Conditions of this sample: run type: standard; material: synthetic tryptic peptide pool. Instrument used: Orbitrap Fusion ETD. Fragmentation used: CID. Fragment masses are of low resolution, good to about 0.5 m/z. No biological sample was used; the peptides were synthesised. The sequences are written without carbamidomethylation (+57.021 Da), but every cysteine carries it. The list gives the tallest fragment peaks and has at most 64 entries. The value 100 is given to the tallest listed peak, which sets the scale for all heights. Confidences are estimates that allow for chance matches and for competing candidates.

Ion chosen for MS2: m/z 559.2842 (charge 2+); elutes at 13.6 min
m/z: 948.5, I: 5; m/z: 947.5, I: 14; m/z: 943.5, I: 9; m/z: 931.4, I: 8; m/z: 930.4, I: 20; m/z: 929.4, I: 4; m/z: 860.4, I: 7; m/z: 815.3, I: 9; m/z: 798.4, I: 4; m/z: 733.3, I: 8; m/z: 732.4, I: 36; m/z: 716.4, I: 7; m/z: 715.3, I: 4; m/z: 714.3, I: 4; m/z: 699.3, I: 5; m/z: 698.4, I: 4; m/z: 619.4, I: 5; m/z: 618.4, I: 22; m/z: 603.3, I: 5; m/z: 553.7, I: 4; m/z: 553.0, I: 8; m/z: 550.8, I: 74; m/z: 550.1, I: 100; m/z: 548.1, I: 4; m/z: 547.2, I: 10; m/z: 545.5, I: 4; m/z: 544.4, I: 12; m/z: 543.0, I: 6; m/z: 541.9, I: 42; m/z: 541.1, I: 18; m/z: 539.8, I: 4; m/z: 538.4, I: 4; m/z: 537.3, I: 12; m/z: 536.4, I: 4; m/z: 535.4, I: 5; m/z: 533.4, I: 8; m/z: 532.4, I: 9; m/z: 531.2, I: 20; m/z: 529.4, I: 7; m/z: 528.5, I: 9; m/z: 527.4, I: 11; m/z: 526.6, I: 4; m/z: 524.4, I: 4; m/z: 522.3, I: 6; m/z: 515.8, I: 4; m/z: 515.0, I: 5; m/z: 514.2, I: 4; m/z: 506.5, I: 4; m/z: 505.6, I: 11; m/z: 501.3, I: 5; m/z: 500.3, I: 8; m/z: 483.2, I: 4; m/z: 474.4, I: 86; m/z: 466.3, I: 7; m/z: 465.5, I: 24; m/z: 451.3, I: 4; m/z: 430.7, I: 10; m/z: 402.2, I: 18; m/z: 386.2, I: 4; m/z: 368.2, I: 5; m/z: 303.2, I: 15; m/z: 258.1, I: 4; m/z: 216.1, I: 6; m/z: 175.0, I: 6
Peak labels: 175.0 -> y1, 258.1 -> b3, 303.2 -> y2, 368.2 -> b4-H2O, 386.2 -> b4, 402.2 -> y3, 430.7 -> y7^2+, 474.4 -> y8^2+, 483.2 -> b5-NH3, 500.3 -> b5, 514.2 -> y4-NH3, 531.2 -> y4, 532.4 -> y4 iso1, 550.1 -> prec-H2O^2+, 618.4 -> y5, 619.4 -> y5 iso1, 698.4 -> b7-H2O, 699.3 -> b7-NH3, 714.3 -> y6-H2O, 715.3 -> y6-NH3, 716.4 -> b7, 732.4 -> y6, 733.3 -> y6 iso1, 798.4 -> b8-NH3, 815.3 -> b8, 860.4 -> y7, 929.4 -> y8-H2O, 930.4 -> y8-NH3, 931.4 -> y8-NH3 iso1, 943.5 -> b9, 947.5 -> y8, 948.5 -> y8 iso1
Proposed peptide: GLSQNSEVQR (confident)
Mods: none | Calculated monoisotopic mass: 1116.5523 Da | Precursor error: +1.3 ppm | Bonds covered: 8 of 9 | Measured neutral mass: 1116.554 Da | Residues the ladder does not order: G1-L2